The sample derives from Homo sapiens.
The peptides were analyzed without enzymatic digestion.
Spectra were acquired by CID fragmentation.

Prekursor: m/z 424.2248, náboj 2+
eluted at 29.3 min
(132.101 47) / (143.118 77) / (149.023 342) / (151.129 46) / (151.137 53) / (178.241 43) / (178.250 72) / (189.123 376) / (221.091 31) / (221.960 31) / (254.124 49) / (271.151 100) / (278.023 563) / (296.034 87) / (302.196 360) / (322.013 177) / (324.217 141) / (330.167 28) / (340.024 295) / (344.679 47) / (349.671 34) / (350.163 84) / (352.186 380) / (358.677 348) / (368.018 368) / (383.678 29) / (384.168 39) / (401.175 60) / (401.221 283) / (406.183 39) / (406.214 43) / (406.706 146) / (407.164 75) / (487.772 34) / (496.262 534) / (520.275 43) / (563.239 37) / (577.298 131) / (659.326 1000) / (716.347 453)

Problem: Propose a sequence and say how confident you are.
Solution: NRGPAYGL, probability 0.99

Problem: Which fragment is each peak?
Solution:
132.101 → y1
189.123 → y2
352.186 → y3
520.275 → y5
577.298 → y6
271.151 → b2
496.262 → b5
659.326 → b6
330.167 → b6++
716.347 → b7
358.677 → b7++
254.124 → b2-NH3
349.671 → b7-H2O++
350.163 → b7-NH3++
221.091 → int YG

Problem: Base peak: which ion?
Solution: m/z 659.326 represents b6, namely the first 6 residues (NRGPAY), charge 1+.

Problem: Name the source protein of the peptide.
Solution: Transgelin-2 (TAGLN2, P37802), residues 3 to 10; the same sequence is also encoded elsewhere (other genes: 1).

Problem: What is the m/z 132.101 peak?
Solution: That's y1 at m/z 132.101, in other words the last residue (L), charge 1+.

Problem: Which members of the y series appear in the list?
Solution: y1, y2, y3, y5 and y6.